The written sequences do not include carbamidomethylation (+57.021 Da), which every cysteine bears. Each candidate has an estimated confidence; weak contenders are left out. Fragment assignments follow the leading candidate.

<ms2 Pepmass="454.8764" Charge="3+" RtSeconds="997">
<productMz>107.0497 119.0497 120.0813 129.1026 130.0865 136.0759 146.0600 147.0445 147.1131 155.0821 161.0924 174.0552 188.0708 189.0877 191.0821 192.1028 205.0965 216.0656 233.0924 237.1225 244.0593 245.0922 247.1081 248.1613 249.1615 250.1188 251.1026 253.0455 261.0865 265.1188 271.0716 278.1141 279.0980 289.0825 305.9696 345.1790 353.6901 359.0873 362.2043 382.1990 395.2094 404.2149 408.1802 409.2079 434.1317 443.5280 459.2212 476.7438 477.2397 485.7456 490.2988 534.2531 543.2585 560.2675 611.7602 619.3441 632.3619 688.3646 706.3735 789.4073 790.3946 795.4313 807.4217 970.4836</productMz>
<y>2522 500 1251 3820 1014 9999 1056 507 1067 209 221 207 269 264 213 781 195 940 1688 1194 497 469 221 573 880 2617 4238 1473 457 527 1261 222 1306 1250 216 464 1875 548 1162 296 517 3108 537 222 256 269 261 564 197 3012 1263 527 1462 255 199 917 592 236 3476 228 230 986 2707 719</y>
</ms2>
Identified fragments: 129.1026: y1-H2O, 130.0865: y1-NH3, 136.0759: imm Y, 147.1131: y1, 161.0924: internal TS-CO, 189.0877: internal TS, 237.1225: internal YT-CO, 247.1081: internal YT-H2O, 248.1613: y2, 250.1188: a2, 251.1026: internal YD-CO, 261.0865: b2-NH3, 265.1188: internal YT, 278.1141: b2, 279.0980: internal YD, 345.1790: y3-NH3, 353.6901: y6²⁺, 362.2043: y3, 395.2094: y7-H2O²⁺, 404.2149: y7²⁺, 459.2212: internal SEKN, 476.7438: y8-H2O²⁺, 485.7456: y8²⁺, 490.2988: y4, 534.2531: y9-H2O²⁺, 543.2585: y9²⁺, 619.3441: y5, 688.3646: y6-H2O, 706.3735: y6, 789.4073: y7-H2O, 790.3946: y7-NH3, 807.4217: y7, 970.4836: y8
Top candidate: NYDYTSEKNTK [99%]
Mods: none
Monoisotopic mass: 1361.6099 Da
Intensity explained: 71%
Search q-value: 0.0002
Observed mass: 1361.607 Da

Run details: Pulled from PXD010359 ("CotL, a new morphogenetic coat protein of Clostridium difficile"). The sample was obtained from Clostridioides difficile 630. Experimental condition: strain: 630; material: spores; extract: total spore proteins, urea 8 M. Digestion enzyme: trypsin. Instrument: Q Exactive HF; fragmentation: HCD.